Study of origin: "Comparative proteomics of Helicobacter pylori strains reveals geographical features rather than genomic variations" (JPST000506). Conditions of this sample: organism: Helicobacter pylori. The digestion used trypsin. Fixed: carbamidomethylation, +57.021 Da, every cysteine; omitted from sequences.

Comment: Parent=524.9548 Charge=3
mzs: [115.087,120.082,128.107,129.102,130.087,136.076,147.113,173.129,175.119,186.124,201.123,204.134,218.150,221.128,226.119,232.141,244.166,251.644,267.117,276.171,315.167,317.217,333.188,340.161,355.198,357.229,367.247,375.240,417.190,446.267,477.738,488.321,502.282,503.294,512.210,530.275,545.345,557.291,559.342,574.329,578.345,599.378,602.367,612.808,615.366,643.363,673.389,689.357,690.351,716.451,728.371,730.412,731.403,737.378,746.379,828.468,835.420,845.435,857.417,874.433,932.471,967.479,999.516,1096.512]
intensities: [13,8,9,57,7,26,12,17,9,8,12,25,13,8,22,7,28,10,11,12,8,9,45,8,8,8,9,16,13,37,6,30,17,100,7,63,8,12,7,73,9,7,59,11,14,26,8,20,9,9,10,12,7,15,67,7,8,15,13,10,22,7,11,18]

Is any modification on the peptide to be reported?
No, there is none to report.

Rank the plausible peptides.
KFVIGGPQGDAGLTGR
Confidence: confident, 99%

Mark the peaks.
175.119: y1; 232.141: y2; 333.188: y3; 503.294: y5; 574.329: y6; 689.357: y7; 746.379: y8; 874.433: y9; 276.171: b2; 375.240: b3; 488.321: b4; 545.345: b5; 602.367: b6; 999.516: b10; 728.371: y8-18; 857.417: y9-17; 477.738: y10-17(2+); 357.229: b3-18; 226.119: PQ internal; 340.161: GGPQ internal; 120.082: F immonium

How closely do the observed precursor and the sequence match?
Referenced to the computed m/z of 524.9546, the error is +0.4 ppm.

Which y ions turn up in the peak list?
y1, y2, y3, y5, y6, y7, y8 and y9.

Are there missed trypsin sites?
1, located after K1.

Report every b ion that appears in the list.
b2, b3, b4, b5, b6 and b10.